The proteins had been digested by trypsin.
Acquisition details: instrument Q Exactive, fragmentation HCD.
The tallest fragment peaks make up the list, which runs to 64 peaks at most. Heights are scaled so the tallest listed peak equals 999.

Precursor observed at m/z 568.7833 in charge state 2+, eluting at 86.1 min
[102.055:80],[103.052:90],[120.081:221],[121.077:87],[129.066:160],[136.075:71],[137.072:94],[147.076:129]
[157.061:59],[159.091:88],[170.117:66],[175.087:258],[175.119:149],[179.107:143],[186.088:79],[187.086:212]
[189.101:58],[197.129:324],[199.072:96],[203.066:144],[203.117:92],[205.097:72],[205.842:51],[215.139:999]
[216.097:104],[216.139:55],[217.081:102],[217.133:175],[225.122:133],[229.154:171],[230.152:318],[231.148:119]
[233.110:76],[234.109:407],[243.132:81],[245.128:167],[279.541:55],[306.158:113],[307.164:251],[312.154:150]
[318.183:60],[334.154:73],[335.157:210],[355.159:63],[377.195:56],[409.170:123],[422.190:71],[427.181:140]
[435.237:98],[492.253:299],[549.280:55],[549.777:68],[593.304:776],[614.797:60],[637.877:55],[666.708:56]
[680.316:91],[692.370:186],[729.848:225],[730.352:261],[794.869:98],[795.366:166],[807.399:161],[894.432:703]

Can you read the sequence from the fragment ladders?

Neutral precursor mass: 1135.552 Da, from m/z 568.7833 at charge 2+.

y ions read from the C-terminal end; the starting point is water plus a proton (19.018):
y1 175.119: +156.101 = R
y3 435.237: +260.118 = a gap consistent with L/I + M(+15.99), or P + Y
y4 492.253: +57.016 = G
y5 593.304: +101.051 = T
y6 692.370: +99.066 = V
y7 807.399: +115.029 = D
y8 894.432: +87.033 = S
MH+ minus the last y ion: 242.13 = a gap consistent with E + L/I, or K + N

So far the sequence reads [242.13 Da]SDVTG[260.118 Da]R, with masses in place of the unread parts.

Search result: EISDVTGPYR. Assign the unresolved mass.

EI weighs 242.127, for the gap of 242.13.
PY weighs 260.116, for the gap of 260.118.
Peptide mass: 1135.551 Da (calculated).

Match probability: 0.99
Explained peaks:
a1: 102.055
Imm-Y: 136.075
y1: 175.119
a2: 215.139
b2-H2O: 225.122
b2: 243.132
b3-H2O: 312.154
b4-H2O: 427.181
y3: 435.237
y4: 492.253
y5: 593.304
y6: 692.370
y7: 807.399
y8: 894.432